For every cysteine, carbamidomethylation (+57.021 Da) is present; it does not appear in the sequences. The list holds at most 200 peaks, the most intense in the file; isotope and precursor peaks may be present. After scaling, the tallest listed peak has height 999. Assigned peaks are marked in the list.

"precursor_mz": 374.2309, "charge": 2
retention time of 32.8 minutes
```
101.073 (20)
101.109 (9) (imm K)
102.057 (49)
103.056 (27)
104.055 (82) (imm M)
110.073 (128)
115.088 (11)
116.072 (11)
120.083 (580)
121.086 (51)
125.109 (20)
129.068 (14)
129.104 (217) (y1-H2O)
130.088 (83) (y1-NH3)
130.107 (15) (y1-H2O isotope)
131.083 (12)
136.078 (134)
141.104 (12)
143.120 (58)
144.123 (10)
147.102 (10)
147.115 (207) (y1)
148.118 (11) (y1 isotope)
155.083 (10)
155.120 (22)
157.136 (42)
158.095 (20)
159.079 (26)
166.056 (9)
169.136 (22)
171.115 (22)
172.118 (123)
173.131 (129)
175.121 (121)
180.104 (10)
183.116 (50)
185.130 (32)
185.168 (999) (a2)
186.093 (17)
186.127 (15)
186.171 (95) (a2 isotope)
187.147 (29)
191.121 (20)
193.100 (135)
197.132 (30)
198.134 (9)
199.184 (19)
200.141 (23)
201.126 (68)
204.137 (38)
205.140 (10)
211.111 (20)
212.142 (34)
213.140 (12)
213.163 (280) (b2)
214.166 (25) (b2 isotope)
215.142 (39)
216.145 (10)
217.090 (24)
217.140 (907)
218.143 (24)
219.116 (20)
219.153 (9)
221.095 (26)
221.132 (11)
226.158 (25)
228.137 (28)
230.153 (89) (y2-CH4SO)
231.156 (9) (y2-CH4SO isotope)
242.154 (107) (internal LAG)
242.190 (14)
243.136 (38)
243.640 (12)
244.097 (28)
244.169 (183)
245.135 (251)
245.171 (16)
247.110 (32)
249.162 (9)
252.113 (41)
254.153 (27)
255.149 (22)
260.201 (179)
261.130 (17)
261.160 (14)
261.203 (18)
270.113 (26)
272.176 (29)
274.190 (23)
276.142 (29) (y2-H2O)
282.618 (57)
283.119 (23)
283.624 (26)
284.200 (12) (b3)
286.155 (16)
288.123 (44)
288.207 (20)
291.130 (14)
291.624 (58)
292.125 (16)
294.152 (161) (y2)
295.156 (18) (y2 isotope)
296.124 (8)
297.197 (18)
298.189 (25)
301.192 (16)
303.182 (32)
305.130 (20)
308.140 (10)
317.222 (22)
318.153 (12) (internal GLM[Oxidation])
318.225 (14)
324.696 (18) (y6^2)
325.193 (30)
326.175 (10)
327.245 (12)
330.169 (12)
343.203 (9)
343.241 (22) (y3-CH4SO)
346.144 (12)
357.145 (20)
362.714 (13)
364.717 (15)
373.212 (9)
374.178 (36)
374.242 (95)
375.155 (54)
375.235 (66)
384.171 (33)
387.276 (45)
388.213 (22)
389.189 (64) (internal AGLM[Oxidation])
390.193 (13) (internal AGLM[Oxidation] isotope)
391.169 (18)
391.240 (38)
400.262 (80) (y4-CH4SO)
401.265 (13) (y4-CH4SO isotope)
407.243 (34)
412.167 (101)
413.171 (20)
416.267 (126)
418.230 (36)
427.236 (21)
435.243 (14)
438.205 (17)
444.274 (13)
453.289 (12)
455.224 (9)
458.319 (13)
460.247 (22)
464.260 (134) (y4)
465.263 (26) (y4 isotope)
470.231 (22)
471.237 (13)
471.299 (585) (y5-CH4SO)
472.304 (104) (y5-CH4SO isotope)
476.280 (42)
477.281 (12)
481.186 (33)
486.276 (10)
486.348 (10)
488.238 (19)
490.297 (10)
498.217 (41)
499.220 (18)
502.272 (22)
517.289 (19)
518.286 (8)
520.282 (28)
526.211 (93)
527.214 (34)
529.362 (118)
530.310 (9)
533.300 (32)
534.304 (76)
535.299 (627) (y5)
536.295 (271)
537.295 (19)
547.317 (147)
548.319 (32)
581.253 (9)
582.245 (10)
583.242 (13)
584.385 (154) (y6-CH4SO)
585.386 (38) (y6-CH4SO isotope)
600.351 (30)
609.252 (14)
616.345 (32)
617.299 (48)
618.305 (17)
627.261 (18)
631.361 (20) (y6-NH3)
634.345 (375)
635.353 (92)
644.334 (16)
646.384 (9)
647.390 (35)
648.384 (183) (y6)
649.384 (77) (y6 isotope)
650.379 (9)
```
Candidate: VLAGLM[Oxidation]K (secure, 98%)
Modifications: oxidation on M6; Elemental formula: C33H62N8O9S; Theoretical neutral mass: 746.4360 Da; Precursor mass error: +15.0 ppm; Share of listed intensity explained: 38%; Bonds covered: 5 of 6; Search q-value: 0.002; Protein: Malonyl CoA-acyl carrier protein transacylase (fabD, A0A1D2KXC7); Protein positions: 278-284; Residues the ladder does not order: G4-L5

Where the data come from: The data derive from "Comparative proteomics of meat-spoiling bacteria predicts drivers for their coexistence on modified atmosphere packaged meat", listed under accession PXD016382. The sample: material: bacterial cells; medium: meat simulation medium; time: exponential growth phase. The protease used was trypsin. The measurements used Q Exactive HF-X as the mass spectrometer and HCD for fragmentation.